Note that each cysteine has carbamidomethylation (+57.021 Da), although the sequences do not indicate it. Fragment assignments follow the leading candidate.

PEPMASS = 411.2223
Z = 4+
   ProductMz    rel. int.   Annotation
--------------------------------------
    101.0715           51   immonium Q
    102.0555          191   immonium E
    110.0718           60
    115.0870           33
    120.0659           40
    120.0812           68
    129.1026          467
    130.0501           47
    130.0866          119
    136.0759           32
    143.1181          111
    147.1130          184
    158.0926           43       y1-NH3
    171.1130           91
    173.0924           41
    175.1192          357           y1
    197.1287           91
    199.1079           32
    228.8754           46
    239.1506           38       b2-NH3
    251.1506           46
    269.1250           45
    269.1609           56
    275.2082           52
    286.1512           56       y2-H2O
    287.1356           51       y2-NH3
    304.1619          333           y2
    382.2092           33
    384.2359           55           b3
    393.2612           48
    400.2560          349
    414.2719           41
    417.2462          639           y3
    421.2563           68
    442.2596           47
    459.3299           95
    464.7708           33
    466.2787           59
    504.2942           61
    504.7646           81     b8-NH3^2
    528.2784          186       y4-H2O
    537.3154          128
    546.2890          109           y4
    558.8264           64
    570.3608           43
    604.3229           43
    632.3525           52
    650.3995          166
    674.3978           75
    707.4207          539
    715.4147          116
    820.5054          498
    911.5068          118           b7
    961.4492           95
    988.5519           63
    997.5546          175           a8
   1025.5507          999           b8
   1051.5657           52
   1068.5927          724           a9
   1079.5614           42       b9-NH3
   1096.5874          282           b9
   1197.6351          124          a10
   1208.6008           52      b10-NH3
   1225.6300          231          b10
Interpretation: VRQLERENAELER - very strong, 99%
PTMs: none; Calculated mass: 1640.8594 Da; Precursor mass error: +0.4 ppm; Matched intensity: 53%

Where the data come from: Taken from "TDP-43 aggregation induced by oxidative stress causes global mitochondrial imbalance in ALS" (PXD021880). This sample is of Mus musculus origin. Digestion of the proteins employed trypsin. Source instrument: Q Exactive HF. The peak lists were processed by MaxQuant, which moves fragments of known charge to their 1+ m/z.